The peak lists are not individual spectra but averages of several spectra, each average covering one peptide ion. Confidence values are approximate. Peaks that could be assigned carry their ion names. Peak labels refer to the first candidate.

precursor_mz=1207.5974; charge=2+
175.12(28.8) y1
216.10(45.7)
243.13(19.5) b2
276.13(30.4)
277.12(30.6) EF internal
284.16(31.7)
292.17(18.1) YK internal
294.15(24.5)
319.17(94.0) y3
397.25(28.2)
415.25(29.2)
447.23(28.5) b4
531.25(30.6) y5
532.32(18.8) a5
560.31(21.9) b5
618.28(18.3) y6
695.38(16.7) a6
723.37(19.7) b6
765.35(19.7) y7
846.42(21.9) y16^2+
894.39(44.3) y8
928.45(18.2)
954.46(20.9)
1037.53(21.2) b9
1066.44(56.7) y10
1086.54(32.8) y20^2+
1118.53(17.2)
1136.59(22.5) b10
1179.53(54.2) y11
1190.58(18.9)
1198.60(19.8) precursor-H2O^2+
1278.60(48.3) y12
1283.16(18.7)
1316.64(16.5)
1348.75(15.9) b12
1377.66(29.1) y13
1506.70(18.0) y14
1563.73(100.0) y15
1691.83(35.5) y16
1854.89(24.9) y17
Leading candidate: LEFGLYKGEVVLGDEFSPDGSR
Est. probability: 0.99
Mods: none | Elemental formula: C109H164N26O36 | Calculated mass: 2413.1802 Da | Intensity explained: 75% | Bond coverage: 16 of 21 | Taxon: Escherichia coli | Order not shown by the fragments: L1-E2, F3-G4, G13-D14, P18-D19, G20-S21

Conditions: The material is from Escherichia coli. MS2 fragmentation method: HCD.